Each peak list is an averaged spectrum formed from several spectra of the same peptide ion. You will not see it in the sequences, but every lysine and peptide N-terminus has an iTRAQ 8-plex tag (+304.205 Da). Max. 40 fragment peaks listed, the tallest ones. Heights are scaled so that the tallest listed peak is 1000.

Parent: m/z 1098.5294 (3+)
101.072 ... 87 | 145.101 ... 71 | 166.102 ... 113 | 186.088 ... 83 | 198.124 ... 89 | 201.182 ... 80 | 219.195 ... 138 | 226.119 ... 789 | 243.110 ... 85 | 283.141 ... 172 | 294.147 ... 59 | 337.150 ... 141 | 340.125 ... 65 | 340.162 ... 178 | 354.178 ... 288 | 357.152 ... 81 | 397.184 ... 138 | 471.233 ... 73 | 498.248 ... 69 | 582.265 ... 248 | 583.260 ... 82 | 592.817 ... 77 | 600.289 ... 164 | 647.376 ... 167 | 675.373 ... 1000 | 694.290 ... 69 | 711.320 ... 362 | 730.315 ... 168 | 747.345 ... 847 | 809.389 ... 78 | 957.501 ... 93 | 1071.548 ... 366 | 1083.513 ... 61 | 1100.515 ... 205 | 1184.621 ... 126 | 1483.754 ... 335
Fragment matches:
* 294.15 = y2 +QF
* 747.35 = y7
* 1100.52 = y10 +PQQ
* 675.37 = b5
* 957.50 = b9
* 1071.55 = b10 +N
* 1184.62 = b11 +I
* 1483.75 = b15
* 730.32 = y7-NH3
* 647.38 = a5
* 186.09 = internal GQ
* 198.12 = internal QP-CO
* 226.12 = internal QP
* 243.11 = internal NQ
* 283.14 = internal GQP
* 340.16 = internal GGQP
* 354.18 = internal QPQ
* 357.15 = internal QGGN
* 397.18 = internal PAGGN
* 582.27 = internal PQGGNQ
* 583.26 = internal PQGGWG
* 101.07 = immonium Q
Proposed sequence: QGGGAPAGGNIGGGQPQGGWGQPQQPQGGNQF, probability 90%
Modified residues: only the fixed ones | Elemental formula: C133[13C]7H209N46[15N]O46 | Intensity explained: 78% | Bond coverage: 8 of 31 | From protein: Single-stranded DNA-binding protein (ssb, P0AGE0) | Protein positions: 117-148

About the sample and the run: The biological material was derived from Escherichia coli. Fragmented using HCD.